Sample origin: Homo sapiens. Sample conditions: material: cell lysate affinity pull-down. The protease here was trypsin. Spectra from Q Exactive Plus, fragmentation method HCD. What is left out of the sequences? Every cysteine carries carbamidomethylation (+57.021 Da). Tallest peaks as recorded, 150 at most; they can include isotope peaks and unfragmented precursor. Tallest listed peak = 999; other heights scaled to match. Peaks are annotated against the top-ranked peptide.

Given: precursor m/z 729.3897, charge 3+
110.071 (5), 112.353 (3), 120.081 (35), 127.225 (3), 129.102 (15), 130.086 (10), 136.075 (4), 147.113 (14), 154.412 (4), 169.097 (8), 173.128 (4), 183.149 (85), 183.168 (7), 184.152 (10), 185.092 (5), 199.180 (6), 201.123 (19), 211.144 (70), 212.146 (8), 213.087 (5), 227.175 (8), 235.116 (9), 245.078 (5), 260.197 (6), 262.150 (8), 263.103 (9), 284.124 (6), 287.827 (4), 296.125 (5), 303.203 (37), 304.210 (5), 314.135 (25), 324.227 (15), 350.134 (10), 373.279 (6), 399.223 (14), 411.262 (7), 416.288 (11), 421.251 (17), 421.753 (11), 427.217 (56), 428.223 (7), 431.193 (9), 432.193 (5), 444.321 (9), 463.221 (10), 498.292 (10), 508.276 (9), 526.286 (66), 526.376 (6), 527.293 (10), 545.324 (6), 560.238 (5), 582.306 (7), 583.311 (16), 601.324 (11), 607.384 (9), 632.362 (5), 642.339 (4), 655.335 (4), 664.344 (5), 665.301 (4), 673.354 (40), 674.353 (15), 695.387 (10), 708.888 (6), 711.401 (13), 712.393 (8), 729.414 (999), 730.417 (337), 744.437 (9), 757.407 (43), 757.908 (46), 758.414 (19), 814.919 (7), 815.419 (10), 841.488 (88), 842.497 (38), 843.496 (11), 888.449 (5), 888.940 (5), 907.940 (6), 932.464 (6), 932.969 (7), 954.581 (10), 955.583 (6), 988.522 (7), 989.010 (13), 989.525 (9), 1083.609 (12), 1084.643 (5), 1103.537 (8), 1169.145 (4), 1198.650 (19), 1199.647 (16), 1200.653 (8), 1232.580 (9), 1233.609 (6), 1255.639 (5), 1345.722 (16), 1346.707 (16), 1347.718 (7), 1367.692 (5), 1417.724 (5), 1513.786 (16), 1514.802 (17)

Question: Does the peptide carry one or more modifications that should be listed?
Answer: None.

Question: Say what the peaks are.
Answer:
147.113,y_1
260.197,y_2
373.279,y_3
444.321,y_4
607.384,y_5
744.437,y_6
841.488,y_7
421.251,y_7²⁺
954.581,y_8
1083.609,y_9
1198.650,y_10
1345.722,y_11
708.888,y_12²⁺
1513.786,y_13
757.407,y_13²⁺
814.919,y_14²⁺
888.449,y_15²⁺
211.144,b_2
324.227,b_3
411.262,b_4
673.354,b_6
988.522,b_9
1103.537,b_10
1232.580,b_11
129.102,y_1-H2O
130.086,y_1-NH3
664.344,y_11-H2O²⁺
655.335,b_6-H2O
183.149,a_2
169.097,int PA
173.128,int LS-CO
185.092,int DP-CO
199.180,int LL-CO
201.123,int LS
213.087,int DP
227.175,int LL
245.078,int DE
263.103,int FD
284.124,int DPA
350.134,int SFD
431.193,int FDPA
463.221,int LSFD
560.238,int PAFDE
582.306,int PHYAL
695.387,int PHYALL
110.071,imm H
120.081,imm F
136.075,imm Y
184.152,a_2 13C
212.146,b_2 13C
421.753,y_7²⁺ 13C
432.193,int FDPA 13C
674.353,b_6 13C
757.908,y_13²⁺ 13C
758.414,y_13²⁺ 13C2
815.419,y_14²⁺ 13C
842.497,y_7 13C
843.496,y_7 13C2
955.583,y_8 13C
989.525,b_9 13C
1199.647,y_10 13C
1200.653,y_10 13C2

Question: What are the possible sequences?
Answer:
1. PLLSFDPAFDELPHYALLK (confident)

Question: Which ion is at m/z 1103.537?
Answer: m/z 1103.537 is assigned as b_10, that is, the first 10 residues (PLLSFDPAFD), charge 1+.